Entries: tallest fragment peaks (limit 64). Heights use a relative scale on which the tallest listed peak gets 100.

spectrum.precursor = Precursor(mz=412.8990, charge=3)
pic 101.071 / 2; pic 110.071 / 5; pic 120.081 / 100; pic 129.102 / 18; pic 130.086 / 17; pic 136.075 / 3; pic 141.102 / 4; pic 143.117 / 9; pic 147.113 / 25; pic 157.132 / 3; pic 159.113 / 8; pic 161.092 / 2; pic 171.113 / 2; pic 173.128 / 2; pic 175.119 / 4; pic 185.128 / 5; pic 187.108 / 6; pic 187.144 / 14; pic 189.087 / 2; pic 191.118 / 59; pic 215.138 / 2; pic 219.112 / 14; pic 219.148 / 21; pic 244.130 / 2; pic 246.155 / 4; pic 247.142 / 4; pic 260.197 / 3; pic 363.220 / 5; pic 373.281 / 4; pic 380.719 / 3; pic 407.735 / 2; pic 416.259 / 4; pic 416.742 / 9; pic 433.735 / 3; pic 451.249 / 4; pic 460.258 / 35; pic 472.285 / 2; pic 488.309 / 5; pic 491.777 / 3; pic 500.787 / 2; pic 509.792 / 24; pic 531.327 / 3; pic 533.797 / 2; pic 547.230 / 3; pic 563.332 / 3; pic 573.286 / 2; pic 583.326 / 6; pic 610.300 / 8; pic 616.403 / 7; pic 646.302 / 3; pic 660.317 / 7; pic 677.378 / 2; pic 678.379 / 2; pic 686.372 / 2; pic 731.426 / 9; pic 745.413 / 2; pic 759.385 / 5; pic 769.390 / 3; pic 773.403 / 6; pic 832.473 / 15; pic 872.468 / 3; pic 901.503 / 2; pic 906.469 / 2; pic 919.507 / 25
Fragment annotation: {"120.081": "immonium F", "129.102": "y(1)-H2O", "130.086": "y(1)-NH3", "147.113": "y(1)", "159.113": "internal-VS-CO", "161.092": "internal-ST-CO", "187.108": "internal-VS", "187.144": "y(3)(2+)", "189.087": "internal-ST", "191.118": "a(2)", "219.112": "b(2)", "219.148": "internal-FV-CO", "244.130": "internal-DK", "247.142": "internal-FV", "260.197": "y(2)", "373.281": "y(3)", "407.735": "y(7)-H2O(2+)", "416.742": "y(7)(2+)", "451.249": "y(8)-H2O(2+)", "460.258": "y(8)(2+)", "488.309": "y(4)", "500.787": "y(9)-H2O(2+)", "509.792": "y(9)(2+)", "583.326": "y(10)(2+)", "616.403": "y(5)", "731.426": "y(6)", "832.473": "y(7)", "901.503": "y(8)-H2O", "919.507": "y(8)"}
Shortlist:
#1 AFVSTDKDLIK, 99%
Theoretical neutral mass: 1235.6762 Da; Mass error: -0.8 ppm; Explained intensity: 78%; Bond coverage: 10 of 10; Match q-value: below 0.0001; Measured neutral mass: 1235.675 Da

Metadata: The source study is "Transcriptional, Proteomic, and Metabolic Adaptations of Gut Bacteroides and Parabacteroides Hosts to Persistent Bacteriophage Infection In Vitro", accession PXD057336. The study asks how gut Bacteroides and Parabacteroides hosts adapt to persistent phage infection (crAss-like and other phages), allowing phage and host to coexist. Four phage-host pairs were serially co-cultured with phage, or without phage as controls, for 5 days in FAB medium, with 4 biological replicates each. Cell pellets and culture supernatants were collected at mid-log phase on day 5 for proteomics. Cleaved with trypsin. Spectra were recorded on Orbitrap Exploris 480 using HCD fragmentation.